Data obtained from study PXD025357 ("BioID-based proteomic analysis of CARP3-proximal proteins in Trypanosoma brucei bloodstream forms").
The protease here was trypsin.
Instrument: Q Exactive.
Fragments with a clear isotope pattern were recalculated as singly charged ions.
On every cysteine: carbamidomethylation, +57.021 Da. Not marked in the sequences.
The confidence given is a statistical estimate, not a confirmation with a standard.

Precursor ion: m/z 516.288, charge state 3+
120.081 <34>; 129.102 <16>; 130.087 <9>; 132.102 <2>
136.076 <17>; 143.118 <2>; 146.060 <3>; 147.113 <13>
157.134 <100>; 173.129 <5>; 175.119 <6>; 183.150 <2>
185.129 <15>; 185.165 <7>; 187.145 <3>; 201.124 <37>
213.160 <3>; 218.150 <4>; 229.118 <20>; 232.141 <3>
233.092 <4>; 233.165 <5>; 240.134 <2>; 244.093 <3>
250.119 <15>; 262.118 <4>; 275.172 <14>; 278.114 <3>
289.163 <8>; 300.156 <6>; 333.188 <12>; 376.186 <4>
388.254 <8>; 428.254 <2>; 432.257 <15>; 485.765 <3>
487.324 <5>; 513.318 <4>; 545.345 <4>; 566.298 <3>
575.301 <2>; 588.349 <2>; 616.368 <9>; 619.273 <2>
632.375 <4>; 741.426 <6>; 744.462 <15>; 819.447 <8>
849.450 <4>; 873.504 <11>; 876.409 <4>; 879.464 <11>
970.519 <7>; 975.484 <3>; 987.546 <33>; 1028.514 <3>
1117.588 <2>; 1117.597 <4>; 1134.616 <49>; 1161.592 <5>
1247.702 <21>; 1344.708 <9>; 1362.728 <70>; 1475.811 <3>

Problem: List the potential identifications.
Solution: AIDLFNEKEVLGAK
Reliability: 0.99
Next best: none found

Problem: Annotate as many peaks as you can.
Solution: a2 (157.134), y12 (1362.728), y10 (1134.616), y2-NH3 (201.124), immonium F (120.081), y9 (987.546), y11 (1247.702), internal ID (229.118), y1-H2O (129.102), y7 (744.462), b2 (185.129), y3 (275.172), y1 (147.113), y8 (873.504), y6 (616.368), y12-H2O (1344.708), y1-NH3 (130.087), y4 (388.254), y9-NH3 (970.519), internal VL-CO (185.165), b3 (300.156), y5 (487.324), y2 (218.150), internal DLF (376.186), internal FN (262.118), y13 (1475.811), y9-NH3^2+ (485.765), internal VL (213.160), internal NE (244.093), y10-NH3 (1117.588), y8-H2O^2+ (428.254)

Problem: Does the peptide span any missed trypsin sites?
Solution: 1 missed, following K8.